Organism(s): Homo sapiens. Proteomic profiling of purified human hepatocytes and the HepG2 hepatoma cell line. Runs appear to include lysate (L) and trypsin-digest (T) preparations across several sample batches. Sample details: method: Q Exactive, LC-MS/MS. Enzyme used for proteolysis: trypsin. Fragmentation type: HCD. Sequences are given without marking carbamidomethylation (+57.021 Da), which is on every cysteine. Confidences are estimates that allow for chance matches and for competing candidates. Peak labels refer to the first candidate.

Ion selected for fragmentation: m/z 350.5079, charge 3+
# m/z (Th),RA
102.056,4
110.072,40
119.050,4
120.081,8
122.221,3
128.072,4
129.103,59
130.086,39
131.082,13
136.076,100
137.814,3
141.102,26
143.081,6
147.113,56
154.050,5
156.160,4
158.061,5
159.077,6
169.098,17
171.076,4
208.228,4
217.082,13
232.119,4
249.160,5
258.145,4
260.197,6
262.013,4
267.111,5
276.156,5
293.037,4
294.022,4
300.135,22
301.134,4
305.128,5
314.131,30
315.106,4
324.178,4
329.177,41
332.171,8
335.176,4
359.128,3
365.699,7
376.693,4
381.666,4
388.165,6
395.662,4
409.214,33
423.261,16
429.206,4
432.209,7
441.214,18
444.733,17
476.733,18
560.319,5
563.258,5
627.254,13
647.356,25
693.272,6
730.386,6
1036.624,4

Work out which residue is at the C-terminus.
K = lysine.

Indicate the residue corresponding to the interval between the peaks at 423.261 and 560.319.
The difference is 137.058, which corresponds to histidine (H), residue mass 137.059.

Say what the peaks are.
- immonium H, 110.07
- y1-H2O, 129.10
- y1-NH3, 130.09
- internal AS-CO, 131.08
- immonium Y, 136.08
- a2, 141.10
- y1, 147.11
- internal AS, 159.08
- b2, 169.10
- y2, 260.20
- b6-H2O 2+, 305.13
- b6 2+, 314.13
- y5 2+, 324.18
- parent-CH4SO 3+, 329.18
- internal SHY, 388.17
- b7 2+, 395.66
- y7-CH4SO 2+, 409.21
- y3, 423.26
- y7-H2O 2+, 432.21
- y7 2+, 441.21
- y8-CH4SO 2+, 444.73
- y8 2+, 476.73
- y4, 560.32
- b6-CH4SO, 563.26
- b6, 627.25
- y5, 647.36
- y6-CH4SO, 730.39

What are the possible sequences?
PASM(ox)SHYLK (prob. 99%)

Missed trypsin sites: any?
No missed sites.

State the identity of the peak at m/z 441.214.
Peak at m/z 441.214, assigned y7 2+: the last 7 residues (SMSHYLK), charge 2+.